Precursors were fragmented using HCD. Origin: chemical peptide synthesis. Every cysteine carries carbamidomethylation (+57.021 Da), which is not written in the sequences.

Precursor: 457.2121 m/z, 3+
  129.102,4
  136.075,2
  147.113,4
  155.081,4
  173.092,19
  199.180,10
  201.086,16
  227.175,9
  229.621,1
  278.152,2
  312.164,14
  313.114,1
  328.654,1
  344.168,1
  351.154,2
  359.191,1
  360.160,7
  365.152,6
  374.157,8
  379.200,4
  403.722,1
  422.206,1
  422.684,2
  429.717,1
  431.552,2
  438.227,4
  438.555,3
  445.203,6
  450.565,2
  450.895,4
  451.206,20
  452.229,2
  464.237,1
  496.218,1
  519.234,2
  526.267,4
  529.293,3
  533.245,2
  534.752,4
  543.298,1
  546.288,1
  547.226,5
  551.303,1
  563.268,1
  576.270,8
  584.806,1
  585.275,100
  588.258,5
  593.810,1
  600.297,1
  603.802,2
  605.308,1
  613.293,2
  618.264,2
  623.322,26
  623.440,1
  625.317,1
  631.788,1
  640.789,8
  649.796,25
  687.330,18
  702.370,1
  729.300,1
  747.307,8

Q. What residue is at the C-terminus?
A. Lysine, K.

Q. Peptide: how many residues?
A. It contains 11 residues.

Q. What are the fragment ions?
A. y1-H2O+ (129.102), y1+ (147.113), a2+ (173.092), b2+ (201.086), b4++ (229.621), y2+ (278.152), y5++ (312.164), b6-H2O++ (365.152), b6++ (374.157), y3+ (379.200), b7++ (422.684), prec-H2O+++ (451.206), b8++ (496.218), y4+ (526.267), y8++ (534.752), int ETRC (547.226), y9-H2O++ (576.270), y9++ (585.275), y5-H2O+ (605.308), b5+ (618.264), y5+ (623.322), y10-H2O++ (640.789), y10++ (649.796), b6-H2O+ (729.300), b6+ (747.307)

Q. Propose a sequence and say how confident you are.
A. AETRCEPFTMK
Certainty: 0.99